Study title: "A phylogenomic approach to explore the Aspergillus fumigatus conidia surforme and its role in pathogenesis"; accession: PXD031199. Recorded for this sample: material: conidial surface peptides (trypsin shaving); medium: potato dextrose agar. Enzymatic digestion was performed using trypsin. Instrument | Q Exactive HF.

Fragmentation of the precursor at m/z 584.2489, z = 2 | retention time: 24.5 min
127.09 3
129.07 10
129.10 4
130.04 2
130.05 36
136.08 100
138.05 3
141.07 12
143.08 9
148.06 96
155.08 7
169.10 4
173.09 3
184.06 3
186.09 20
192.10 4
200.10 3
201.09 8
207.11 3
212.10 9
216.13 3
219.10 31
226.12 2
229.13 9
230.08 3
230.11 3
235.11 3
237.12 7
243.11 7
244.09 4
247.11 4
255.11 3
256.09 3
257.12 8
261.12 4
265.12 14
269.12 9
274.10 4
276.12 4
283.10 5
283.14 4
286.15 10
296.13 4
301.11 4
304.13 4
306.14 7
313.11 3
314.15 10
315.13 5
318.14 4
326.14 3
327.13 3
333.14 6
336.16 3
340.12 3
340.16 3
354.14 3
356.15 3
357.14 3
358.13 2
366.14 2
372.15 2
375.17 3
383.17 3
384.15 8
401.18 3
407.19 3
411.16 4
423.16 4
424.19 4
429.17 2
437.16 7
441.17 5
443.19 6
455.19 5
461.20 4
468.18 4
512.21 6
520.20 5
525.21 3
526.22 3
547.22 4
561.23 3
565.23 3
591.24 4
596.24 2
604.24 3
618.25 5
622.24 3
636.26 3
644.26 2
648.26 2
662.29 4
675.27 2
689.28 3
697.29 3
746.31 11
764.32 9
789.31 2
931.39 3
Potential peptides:
#1 AAYTGDGAGAGGAE, probability 0.99
Elemental formula: C47H70N14O21
Calculated mass: 1166.4840 Da
Mass error: -0.6 ppm
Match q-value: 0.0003
Labelled peaks:
ion	m/z
int GA	129.07
y1-H2O+	130.05
immonium Y	136.08
b2+	143.08
y1+	148.06
int GAG	186.09
int AGA	200.10
y2-H2O+	201.09
int AY-CO	207.11
y2+	219.10
int GDG	230.08
int AY	235.11
int YT-CO	237.12
int GAGG	243.11
int DGA	244.09
int YT-H2O	247.11
int TGD-H2O	256.09
int GAGA	257.12
int YT	265.12
int TGD	274.10
y3+	276.12
int GDGA	301.11
b3+	306.14
y4-H2O+	315.13
int AYT-H2O	318.14
y4+	333.14
int AYT	336.16
b4+	407.19
int YTGD	437.16
y6-H2O+	443.19
y6+	461.20
b6-H2O+	561.23
b7-H2O+	618.25
b7+	636.26
b8-H2O+	689.28
b9-H2O+	746.31
b9+	764.32
b12-H2O+	931.39